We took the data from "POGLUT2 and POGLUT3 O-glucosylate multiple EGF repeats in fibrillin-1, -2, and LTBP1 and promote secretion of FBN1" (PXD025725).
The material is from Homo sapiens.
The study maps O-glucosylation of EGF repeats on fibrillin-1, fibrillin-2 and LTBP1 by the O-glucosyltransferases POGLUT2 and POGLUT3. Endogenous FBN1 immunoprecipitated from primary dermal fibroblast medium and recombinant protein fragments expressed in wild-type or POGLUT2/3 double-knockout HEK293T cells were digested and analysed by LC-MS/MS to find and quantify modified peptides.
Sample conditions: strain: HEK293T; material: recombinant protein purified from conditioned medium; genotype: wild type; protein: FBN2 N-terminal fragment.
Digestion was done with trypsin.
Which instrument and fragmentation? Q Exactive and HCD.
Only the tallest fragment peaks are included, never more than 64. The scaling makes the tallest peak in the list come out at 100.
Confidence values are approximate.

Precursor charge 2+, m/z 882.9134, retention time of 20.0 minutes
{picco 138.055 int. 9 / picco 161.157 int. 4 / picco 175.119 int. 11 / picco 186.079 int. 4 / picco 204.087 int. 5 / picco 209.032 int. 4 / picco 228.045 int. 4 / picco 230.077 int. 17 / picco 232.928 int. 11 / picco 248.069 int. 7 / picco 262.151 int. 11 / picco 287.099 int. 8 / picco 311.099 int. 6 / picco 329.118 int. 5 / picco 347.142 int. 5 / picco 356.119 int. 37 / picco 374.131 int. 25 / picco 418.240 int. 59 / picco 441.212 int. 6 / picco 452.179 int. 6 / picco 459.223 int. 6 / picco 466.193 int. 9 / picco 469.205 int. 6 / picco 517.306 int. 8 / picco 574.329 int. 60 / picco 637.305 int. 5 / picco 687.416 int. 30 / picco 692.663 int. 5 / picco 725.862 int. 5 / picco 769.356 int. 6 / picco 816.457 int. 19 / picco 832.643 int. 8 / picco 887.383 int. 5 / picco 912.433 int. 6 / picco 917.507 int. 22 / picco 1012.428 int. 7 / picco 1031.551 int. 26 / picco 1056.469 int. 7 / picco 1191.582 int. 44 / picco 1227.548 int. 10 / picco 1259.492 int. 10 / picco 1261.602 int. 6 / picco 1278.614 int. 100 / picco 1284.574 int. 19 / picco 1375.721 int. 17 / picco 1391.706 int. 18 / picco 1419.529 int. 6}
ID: [Carbamidomethyl]-GDGSLSC[Carbamidomethyl]NTEIGVGVSR
Certainty: 70%
Also possible: none found
Measured neutral mass: 1763.812 Da
What each peak is:
{picco 138.055 int. 9 "?" / picco 161.157 int. 4 "?" / picco 175.119 int. 11 "y1" / picco 186.079 int. 4 "?" / picco 204.087 int. 5 "?" / picco 209.032 int. 4 "?" / picco 228.045 int. 4 "?" / picco 230.077 int. 17 "b2" / picco 232.928 int. 11 "?" / picco 248.069 int. 7 "int(SC[Carbamidomethyl])" / picco 262.151 int. 11 "y2" / picco 287.099 int. 8 "b3" / picco 311.099 int. 6 "?" / picco 329.118 int. 5 "?" / picco 347.142 int. 5 "?" / picco 356.119 int. 37 "b4-H2O" / picco 374.131 int. 25 "b4" / picco 418.240 int. 59 "y4" / picco 441.212 int. 6 "?" / picco 452.179 int. 6 "?" / picco 459.223 int. 6 "?" / picco 466.193 int. 9 "?" / picco 469.205 int. 6 "b5-H2O" / picco 517.306 int. 8 "y5" / picco 574.329 int. 60 "y6" / picco 637.305 int. 5 "?" / picco 687.416 int. 30 "y7" / picco 692.663 int. 5 "?" / picco 725.862 int. 5 "?" / picco 769.356 int. 6 "?" / picco 816.457 int. 19 "y8" / picco 832.643 int. 8 "?" / picco 887.383 int. 5 "?" / picco 912.433 int. 6 "?" / picco 917.507 int. 22 "y9" / picco 1012.428 int. 7 "?" / picco 1031.551 int. 26 "y10" / picco 1056.469 int. 7 "?" / picco 1191.582 int. 44 "y11" / picco 1227.548 int. 10 "?" / picco 1259.492 int. 10 "?" / picco 1261.602 int. 6 "y12-NH3" / picco 1278.614 int. 100 "y12" / picco 1284.574 int. 19 "?" / picco 1375.721 int. 17 "?" / picco 1391.706 int. 18 "y13" / picco 1419.529 int. 6 "?"}